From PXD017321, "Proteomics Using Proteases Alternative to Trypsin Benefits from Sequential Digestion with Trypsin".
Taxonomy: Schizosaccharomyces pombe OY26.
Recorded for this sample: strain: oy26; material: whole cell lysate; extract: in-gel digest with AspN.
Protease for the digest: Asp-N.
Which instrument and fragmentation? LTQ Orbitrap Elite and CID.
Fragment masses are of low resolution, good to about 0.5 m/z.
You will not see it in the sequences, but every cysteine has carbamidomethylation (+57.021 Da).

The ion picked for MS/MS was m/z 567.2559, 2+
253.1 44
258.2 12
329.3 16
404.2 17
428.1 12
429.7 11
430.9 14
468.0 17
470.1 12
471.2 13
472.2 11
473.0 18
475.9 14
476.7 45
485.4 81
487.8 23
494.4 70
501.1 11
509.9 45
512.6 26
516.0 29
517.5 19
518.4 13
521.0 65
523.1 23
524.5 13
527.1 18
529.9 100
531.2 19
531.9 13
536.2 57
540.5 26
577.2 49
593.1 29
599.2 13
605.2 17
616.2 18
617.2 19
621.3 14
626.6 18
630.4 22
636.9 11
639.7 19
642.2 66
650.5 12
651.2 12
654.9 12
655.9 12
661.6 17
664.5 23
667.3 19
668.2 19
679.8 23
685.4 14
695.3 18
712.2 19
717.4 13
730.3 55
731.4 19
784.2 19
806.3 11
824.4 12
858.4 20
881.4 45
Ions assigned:
- 529.9: b9++
- 494.4: b8++
- 730.3: b6
- 881.4: y8
- 509.9: y9++
- 253.1: b2
- 858.4: b7
- 617.2: b5
- 731.4: b6 13C
- 404.2: y4
- 599.2: b5-H2O
- 824.4: y7
- 470.1: b4
Peptide: DHGCFLKEAG
Posterior probability: 0.99
Monoisotopic mass: 1132.4971 Da; Neutral mass: 1132.497 Da; Residues the ladder does not order: none